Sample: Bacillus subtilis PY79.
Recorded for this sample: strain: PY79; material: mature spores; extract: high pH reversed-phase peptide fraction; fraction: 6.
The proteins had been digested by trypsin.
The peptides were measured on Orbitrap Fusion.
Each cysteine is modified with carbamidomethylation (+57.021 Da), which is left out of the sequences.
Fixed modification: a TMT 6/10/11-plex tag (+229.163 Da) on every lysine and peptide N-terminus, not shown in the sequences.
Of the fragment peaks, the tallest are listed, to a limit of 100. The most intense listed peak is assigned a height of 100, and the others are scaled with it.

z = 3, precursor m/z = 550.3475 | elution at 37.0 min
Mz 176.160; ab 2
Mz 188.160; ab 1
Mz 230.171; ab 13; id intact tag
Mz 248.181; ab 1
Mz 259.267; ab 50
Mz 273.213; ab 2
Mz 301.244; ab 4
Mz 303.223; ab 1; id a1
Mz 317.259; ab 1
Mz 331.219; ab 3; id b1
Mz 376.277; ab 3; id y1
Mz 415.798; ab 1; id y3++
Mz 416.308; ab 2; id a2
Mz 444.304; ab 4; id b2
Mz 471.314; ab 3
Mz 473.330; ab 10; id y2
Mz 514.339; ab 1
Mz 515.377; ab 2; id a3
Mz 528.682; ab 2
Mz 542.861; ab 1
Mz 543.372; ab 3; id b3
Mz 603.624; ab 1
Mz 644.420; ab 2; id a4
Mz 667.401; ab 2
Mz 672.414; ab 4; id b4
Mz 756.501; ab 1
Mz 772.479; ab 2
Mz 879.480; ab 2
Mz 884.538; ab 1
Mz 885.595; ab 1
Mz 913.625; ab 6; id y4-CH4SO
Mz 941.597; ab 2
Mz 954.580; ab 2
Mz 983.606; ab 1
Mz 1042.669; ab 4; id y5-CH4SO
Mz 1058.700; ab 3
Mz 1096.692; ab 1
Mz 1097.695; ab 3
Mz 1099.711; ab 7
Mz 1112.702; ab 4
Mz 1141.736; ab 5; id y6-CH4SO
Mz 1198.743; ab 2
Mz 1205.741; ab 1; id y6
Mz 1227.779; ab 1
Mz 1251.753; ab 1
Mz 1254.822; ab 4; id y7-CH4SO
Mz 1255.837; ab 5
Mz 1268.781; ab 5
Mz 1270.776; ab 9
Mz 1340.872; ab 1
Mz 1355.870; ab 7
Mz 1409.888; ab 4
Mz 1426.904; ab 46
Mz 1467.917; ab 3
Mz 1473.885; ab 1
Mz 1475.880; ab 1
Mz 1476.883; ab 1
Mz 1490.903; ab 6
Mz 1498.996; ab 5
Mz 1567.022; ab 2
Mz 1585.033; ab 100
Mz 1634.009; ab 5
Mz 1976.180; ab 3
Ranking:
  TIVEM[+15.9949]KPK: 90%
Theoretical neutral mass: 1648.0202 Da
Precursor mass error: +0.3 ppm
Intensity explained: 18%
Cleavages seen: 7 of 7
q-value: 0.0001
Taxon: Bacillus subtilis
Measured neutral mass: 1648.021 Da
Order taken from the database: none